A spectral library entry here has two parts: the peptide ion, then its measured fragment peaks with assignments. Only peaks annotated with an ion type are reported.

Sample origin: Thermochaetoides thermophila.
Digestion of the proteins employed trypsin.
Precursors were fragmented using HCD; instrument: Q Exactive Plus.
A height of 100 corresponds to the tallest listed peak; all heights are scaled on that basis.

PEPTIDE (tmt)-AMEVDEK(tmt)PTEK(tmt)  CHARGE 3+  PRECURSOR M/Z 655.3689
    230.170=91% tag ion
    273.212=9% a1+
    301.207=20% b1+
    376.275=34% y1+
    432.247=10% b2+
    487.308=7% y2-H2O+
    530.841=34% y5++
    561.288=26% b3+
    586.357=9% y6-H2O++
    595.362=95% y6++
    606.368=6% y3+
    631.345=55% b7++
    649.368=16% p-H2O+++
    652.875=9% y7++
    660.358=10% b4+
    702.409=26% y8++
    703.417=87% y4+
    766.934=15% y9++
    775.385=100% b5+
    794.917=16% b10++
    832.451=27% y10++
Posterior probability: 0.99

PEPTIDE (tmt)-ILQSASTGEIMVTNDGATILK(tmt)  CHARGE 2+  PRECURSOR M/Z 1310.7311
    230.169=93% tag ion
    315.258=30% a1+
    343.253=59% b1+
    376.274=81% y1+
    428.343=10% a2+
    456.336=42% b2+
    489.357=46% y2+
    556.402=12% a3+
    584.394=51% b3+
    602.442=29% y3+
    671.428=37% b4+
    703.491=29% y4+
    714.473=10% a5+
    742.466=34% b5+
    774.526=12% y5+
    829.500=35% b6+
    831.547=100% y6+
    912.531=18% b7-H2O+
    930.544=24% b7+
    946.575=12% y7+
    987.565=8% b8+
    1060.618=19% y8+
    1088.606=11% a9+
    1116.609=72% b9+
    1161.665=55% y9+
    1229.687=58% b10+
    1260.726=25% y10+
    1301.728=45% p-H2O++
    1360.728=37% b11+
    1391.767=20% y11+
    1459.804=27% b12+
    1504.859=17% y12+
Posterior probability: 0.99

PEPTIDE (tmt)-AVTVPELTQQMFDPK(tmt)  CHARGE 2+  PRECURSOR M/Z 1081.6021
    120.080=1% immonium F
    227.101=1% int. PE
    230.170=17% tag ion
    273.212=3% a1+
    301.206=10% b1+
    340.185=1% int. PEL
    358.171=1% int. TQQ
    372.279=4% a2+
    376.275=7% y1+
    400.274=13% b2+
    473.327=100% y2+
    483.312=5% b3-H2O+
    501.322=32% b3+
    569.291=2% int. PELTQ
    572.396=9% a4+
    582.380=9% b4-H2O+
    588.354=5% y3+
    600.391=31% b4+
    697.348=2% int. PELTQQ
    735.422=3% y4+
    826.487=5% b6+
    866.466=4% y5+
    939.571=3% b7+
    994.512=2% y6+
    1040.624=3% b8+
    1072.592=2% p-H2O++
    1073.096=2% p-H2O++ M+1
    1122.572=1% y7+
    1168.670=2% b9+
    1223.622=2% y8+
    1296.735=1% b10+
    1336.700=2% y9+
    1562.807=8% y11+
    1689.867=4% b13+
Posterior probability: 0.99